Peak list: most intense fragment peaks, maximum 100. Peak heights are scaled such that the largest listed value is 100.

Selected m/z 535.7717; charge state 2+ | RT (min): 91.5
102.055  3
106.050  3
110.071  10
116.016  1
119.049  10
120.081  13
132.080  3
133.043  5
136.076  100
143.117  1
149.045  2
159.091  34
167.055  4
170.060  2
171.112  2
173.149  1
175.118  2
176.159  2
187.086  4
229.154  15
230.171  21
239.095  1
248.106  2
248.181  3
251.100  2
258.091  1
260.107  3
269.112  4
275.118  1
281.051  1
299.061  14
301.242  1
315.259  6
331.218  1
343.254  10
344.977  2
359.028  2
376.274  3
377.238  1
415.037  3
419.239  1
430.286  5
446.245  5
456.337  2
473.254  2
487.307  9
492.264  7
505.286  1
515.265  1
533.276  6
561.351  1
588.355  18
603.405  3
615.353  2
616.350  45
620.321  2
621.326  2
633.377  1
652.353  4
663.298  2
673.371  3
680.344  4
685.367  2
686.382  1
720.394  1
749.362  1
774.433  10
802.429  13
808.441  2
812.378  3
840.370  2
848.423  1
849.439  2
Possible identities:
  (+229.16)-ISGEWYS (prob. 0.95)
Modified residues: a TMT 6/10/11-plex tag on the N-terminus
Elemental formula: C47[13C]4H72N9[15N]O15
Theoretical neutral mass: 1069.5283 Da
Cleavages seen: 6 of 6
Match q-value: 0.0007
Precursor neutral mass: 1069.529 Da
Order taken from the database: none
Peaks accounted for: 102.06 (E immonium); 106.05 (y1); 136.08 (Y immonium); 159.09 (W immonium); 230.17 (whole tag); 251.10 (y2-H2O); 269.11 (y2); 315.26 (a1); 343.25 (b1); 430.29 (b2); 487.31 (b3); 588.36 (a4); 616.35 (b4); 774.43 (a5); 802.43 (b5)

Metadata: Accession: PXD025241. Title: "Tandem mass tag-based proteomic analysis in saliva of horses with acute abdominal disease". The sample was sourced from Equus caballus. Sample conditions: material: saliva; mixed conditions: acute abdominal disease and healthy horses with pooled internal standard. The proteins had been digested by trypsin. MS/MS acquired on Q Exactive Plus.